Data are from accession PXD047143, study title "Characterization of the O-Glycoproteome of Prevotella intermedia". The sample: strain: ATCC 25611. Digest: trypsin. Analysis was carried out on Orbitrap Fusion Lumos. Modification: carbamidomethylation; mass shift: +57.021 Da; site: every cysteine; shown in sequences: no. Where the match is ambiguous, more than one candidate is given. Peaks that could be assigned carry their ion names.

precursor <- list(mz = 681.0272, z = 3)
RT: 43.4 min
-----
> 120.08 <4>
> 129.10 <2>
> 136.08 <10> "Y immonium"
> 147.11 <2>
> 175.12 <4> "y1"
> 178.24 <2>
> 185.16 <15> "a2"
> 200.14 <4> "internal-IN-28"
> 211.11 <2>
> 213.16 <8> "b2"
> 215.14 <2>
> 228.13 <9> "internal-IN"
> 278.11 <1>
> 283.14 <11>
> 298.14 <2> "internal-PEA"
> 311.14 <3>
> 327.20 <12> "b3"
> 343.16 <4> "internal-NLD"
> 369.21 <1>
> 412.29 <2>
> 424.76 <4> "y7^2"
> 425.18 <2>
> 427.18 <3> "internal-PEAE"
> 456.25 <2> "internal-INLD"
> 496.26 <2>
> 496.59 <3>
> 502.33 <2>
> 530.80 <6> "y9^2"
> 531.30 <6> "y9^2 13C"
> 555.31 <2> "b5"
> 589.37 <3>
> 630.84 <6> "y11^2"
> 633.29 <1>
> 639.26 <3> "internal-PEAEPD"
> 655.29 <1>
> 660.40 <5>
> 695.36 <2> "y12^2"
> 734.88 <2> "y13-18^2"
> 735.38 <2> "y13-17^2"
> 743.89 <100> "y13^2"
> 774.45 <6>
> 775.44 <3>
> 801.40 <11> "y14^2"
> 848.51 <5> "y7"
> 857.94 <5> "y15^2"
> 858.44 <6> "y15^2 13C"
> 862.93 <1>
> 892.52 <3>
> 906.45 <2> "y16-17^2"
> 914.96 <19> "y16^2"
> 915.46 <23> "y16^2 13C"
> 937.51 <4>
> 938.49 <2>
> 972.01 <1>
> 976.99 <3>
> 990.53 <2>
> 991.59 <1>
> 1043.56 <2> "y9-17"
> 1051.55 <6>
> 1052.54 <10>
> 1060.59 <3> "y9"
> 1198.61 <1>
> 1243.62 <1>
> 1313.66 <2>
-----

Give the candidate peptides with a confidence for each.
VINLDPEAEPDIYGAIRR [99%]